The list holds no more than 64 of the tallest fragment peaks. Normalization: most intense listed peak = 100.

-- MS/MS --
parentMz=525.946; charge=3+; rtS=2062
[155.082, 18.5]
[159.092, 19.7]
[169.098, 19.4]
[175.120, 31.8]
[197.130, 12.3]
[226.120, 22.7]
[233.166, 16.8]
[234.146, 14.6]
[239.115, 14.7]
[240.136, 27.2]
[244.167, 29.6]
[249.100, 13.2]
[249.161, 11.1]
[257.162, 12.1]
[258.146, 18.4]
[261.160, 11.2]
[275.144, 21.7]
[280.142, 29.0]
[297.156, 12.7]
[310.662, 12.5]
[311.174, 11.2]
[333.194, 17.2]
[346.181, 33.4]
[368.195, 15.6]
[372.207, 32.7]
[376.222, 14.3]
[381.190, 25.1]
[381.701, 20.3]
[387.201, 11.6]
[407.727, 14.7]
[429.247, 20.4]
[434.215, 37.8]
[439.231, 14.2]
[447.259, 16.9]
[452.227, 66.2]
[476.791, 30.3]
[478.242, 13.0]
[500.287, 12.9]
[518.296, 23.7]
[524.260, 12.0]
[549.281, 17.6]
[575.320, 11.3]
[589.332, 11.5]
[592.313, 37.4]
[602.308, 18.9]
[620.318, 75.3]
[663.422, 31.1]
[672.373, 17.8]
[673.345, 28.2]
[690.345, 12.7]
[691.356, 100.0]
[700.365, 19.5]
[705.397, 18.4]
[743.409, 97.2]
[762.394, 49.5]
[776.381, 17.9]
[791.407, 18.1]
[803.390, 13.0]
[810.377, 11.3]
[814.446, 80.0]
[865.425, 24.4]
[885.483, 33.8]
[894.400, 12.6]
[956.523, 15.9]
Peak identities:
376.222  y3
447.259  y4
518.296  y5
589.332  y6
672.373  y7
743.409  y8
372.207  y8++
814.446  y9
407.727  y9++
885.483  y10
956.523  y11
280.142  b3
381.190  b4
452.227  b5
549.281  b6
275.144  b6++
620.318  b7
310.662  b7++
691.356  b8
346.181  b8++
762.394  b9
381.701  b9++
257.162  y2-H2O
258.146  y2-NH3
429.247  y4-H2O
500.287  y5-H2O
434.215  b5-H2O
602.308  b7-H2O
673.345  b8-H2O
155.082  int AT(-h2o)
169.098  int AP
226.120  int AAT(-h2o)
239.115  int HT
240.136  int APA
297.156  int AAAT(-h2o)
311.174  int APAA
Top candidate: AAHTAPAAAAAT(-h2o)AAATQK (confidence 90%)
Calculated mass: 1574.8165 Da | Cleavages seen: 13 of 17

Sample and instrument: For digestion, trypsin was used. Fragmentation was carried out by HCD, with Orbitrap Fusion as the instrument.